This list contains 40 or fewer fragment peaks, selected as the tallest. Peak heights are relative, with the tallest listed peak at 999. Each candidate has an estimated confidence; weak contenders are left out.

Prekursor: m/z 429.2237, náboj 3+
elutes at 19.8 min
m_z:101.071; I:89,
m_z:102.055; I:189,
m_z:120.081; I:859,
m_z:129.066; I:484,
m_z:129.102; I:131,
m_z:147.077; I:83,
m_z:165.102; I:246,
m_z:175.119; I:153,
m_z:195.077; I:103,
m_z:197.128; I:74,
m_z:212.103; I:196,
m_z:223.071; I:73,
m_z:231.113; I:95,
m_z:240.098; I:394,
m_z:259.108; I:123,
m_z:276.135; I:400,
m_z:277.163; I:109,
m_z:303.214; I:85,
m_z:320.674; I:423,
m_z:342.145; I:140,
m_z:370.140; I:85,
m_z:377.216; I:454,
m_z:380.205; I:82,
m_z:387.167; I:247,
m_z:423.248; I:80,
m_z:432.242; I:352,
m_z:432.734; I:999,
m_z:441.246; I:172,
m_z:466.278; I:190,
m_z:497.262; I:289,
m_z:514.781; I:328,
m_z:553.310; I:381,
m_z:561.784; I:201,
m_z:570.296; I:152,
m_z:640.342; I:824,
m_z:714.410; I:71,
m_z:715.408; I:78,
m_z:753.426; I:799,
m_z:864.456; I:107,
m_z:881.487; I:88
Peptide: EQFQLSSYKR
Match probability: 0.99
Close rivals: none close
Formula: C57H88N16O18
Precursor error: +2.3 ppm
Bonds covered: 8 of 9
From protein: Small ribosomal subunit protein uS10 (rpsJ, F0REZ1)
Protein positions: 62-71
Protein's organism: Cellulophaga lytica
Order taken from the database: E1-Q2
Peak identities:
101.071,immonium Q
102.055,a1
120.081,immonium F
175.119,y1
240.098,b2-H2O
276.135,int. QF
303.214,y2
320.674,y5^2
377.216,y6^2
387.167,b3-H2O
432.242,y7-H2O^2
432.734,y7-NH3^2
441.246,y7^2
466.278,y3
514.781,y8^2
553.310,y4
570.296,y9-NH3^2
640.342,y5
753.426,y6
864.456,y7-NH3
881.487,y7

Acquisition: Organisms in this study: Cellulophaga lytica and Pseudosulfitobacter pseudonitzschiae. Protease for the digest: trypsin. The spectra come from Orbitrap Exploris 480, and fragmentation was by HCD.